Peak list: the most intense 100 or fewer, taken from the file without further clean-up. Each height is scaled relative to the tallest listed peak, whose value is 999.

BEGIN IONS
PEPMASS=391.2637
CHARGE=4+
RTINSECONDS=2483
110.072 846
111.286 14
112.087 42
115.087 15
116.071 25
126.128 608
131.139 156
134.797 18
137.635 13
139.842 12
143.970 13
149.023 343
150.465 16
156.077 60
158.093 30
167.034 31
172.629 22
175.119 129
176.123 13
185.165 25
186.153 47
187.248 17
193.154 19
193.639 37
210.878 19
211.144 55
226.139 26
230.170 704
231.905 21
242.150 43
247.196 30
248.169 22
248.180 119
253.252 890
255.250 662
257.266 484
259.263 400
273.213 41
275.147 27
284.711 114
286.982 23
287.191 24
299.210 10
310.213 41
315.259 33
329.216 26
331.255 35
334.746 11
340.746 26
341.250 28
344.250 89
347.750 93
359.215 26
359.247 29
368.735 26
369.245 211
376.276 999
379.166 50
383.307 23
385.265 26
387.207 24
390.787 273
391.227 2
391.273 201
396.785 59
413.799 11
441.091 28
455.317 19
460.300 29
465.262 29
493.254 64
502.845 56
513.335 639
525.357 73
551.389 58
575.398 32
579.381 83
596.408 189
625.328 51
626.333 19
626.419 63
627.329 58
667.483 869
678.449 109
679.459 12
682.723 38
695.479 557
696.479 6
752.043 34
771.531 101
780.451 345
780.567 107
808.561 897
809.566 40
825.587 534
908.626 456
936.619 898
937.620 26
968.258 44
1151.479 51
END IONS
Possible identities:
1) (tmt)-RPLVLQLHK(tmt) (confidence 0.99)
PTMs: a TMT 6/10/11-plex tag on the N-terminus and a TMT 6/10/11-plex tag on K9
Molecular formula: C67[13C]8H130N18[15N]2O15
Calculated mass: 1561.0234 Da
Matched intensity: 56%
Bond coverage: 7 of 8
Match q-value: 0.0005
Residues the ladder does not order: P2-L3
Assignments:
- H immonium, 110.072
- R-17 immonium, 112.087
- reporter, 126.128
- reporter, 131.139
- b1^2, 193.639
- whole tag, 230.170
- int(PLV), 310.213
- y1-17, 359.247
- y1, 376.276
- b6-17^2, 460.300
- y2, 513.335
- b7^2, 525.357
- b3-17, 579.381
- b3, 596.408
- y3, 626.419
- a4, 667.483
- b4-17, 678.449
- b4, 695.479
- b4 isotope, 696.479
- a5, 780.567
- b5, 808.561
- b5 isotope, 809.566
- a6, 908.626
- b6, 936.619
- b6 isotope, 937.620

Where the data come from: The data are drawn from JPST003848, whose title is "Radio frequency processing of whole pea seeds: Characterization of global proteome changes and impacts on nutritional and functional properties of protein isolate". Species: Lathyrus oleraceus subsp. oleraceus. Conditions of this sample: material: seed protein isolate. Proteolysis: trypsin. Source instrument: Q Exactive.